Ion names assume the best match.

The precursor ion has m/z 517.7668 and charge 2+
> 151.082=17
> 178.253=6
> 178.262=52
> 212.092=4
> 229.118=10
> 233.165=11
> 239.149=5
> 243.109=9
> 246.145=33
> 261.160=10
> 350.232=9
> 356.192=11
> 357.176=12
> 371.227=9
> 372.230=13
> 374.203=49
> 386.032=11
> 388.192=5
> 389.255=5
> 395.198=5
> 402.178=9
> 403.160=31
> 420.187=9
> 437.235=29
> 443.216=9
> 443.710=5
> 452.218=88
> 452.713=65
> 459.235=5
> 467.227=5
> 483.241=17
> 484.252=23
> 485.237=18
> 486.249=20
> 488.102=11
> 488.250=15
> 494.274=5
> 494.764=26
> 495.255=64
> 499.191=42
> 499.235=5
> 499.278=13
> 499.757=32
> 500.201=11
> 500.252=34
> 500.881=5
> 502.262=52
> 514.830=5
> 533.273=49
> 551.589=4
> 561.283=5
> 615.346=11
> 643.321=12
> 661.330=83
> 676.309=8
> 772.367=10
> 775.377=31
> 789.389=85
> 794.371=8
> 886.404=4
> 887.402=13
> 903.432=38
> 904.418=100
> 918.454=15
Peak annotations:
- y2-NH3, 229.118
- y2, 246.145
- y3-H2O, 356.192
- y3-NH3, 357.176
- y3, 374.203
- b3-H2O, 402.178
- b3-NH3, 403.160
- b3, 420.187
- y4-H2O, 484.252
- y4-NH3, 485.237
- y4, 502.262
- b4, 533.273
- y5, 615.346
- b5-H2O, 643.321
- b5, 661.330
- b6-NH3, 772.367
- b6, 789.389
- b7-NH3, 886.404
- b7, 903.432
Matches: {"QQYIQQNI": 0.99}
Modified residues: none | Chemical formula: C45H71N13O15 | Monoisotopic mass: 1033.5193 Da | Precursor error: -0.2 ppm | Cleavages seen: 5 of 7 | From protein: MOB-like protein phocein (MOB4, Q9Y3A3)

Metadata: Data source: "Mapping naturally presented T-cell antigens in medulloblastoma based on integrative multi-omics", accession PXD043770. The sample is from Homo sapiens. Sample conditions: material: brain tumor tissue; clinical group: medulloblastoma; extract: HLA class I immunoprecipitation (W6/32). No enzymatic digestion preceded the measurement of these peptides. Data were collected with CID fragmentation on Orbitrap Fusion Lumos.